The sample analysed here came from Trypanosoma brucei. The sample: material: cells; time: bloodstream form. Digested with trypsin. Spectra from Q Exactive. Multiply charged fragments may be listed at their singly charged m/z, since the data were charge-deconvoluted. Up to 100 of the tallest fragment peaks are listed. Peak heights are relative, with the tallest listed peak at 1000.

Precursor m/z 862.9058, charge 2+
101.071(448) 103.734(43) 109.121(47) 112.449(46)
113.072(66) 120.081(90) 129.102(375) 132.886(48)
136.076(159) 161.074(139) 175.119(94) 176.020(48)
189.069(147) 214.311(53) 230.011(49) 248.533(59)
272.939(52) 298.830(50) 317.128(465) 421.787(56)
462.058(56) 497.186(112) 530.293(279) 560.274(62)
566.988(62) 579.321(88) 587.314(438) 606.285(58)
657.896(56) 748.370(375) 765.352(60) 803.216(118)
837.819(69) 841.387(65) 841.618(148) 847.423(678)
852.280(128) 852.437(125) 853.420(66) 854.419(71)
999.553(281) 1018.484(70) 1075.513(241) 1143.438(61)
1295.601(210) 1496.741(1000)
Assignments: 847.423 y9+; 317.128 b3+; 101.071 Q immonium; 587.314 y7+; 129.102 y1-H2O+; 530.293 y6+; 1075.513 y12+; 1295.601 y14+; 136.076 Y immonium; 189.069 b2+; 161.074 a2+
First choice: GMQLGYGGNPYGPAGTGK
ID confidence: 0.90
PTMs: none
Chemical formula: C75H113N21O24S
Precursor error: -1.0 ppm
Intensity explained: 48%
Bond coverage: 7 of 17
Precursor neutral mass: 1723.797 Da
Residues whose order the peaks leave open: G1-M2, G5-Y6, G7-N9, P10-Y11, P13-K18